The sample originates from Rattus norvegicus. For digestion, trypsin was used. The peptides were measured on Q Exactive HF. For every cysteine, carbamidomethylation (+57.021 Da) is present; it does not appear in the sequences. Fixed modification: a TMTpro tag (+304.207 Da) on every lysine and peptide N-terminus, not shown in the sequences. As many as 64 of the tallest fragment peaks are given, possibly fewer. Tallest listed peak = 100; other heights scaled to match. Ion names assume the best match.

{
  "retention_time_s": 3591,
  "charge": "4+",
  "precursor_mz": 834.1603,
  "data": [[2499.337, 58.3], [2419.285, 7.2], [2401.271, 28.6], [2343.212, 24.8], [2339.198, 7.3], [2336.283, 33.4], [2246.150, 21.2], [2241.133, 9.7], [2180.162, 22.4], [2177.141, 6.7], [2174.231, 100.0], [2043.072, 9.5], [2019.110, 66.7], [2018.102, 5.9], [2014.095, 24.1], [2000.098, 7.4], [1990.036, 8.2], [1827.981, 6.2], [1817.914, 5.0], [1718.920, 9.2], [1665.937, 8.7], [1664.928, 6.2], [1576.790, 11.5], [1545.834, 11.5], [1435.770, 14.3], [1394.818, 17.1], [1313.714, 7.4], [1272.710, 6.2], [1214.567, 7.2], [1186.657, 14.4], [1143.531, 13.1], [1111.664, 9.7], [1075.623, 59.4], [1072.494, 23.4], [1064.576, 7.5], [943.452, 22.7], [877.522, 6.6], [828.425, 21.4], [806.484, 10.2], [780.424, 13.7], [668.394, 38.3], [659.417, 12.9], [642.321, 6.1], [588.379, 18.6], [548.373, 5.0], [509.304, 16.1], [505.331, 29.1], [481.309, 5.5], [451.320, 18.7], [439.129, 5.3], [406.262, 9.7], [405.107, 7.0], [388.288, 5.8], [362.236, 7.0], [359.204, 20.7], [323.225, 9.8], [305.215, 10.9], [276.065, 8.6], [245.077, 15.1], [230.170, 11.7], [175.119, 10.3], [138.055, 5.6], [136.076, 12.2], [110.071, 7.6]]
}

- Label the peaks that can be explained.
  {"451.320": "y1 +K", "588.379": "y2 +H", "659.417": "y3 +A", "806.484": "y4 +F", "877.522": "y5 +A", "1075.623": "y7 +PT", "1545.834": "y11", "406.262": "b1 +T", "505.331": "b2 +V", "668.394": "b3 +Y", "828.425": "b4 +C", "943.452": "b5 +D", "1072.494": "b6 +E", "1143.531": "b7 +A", "1214.567": "b8 +A", "1186.657": "y8-NH3", "405.107": "int CDE", "439.129": "int YCD", "110.071": "immonium H", "136.076": "immonium Y", "305.215": "tag ion"}

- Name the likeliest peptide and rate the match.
  TVYCDEAADESSGVDVQQPTAFAHK, very high, 99%

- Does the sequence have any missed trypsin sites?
  It has none.

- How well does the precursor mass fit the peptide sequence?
  Computed m/z 834.1602, giving +0.1 ppm error.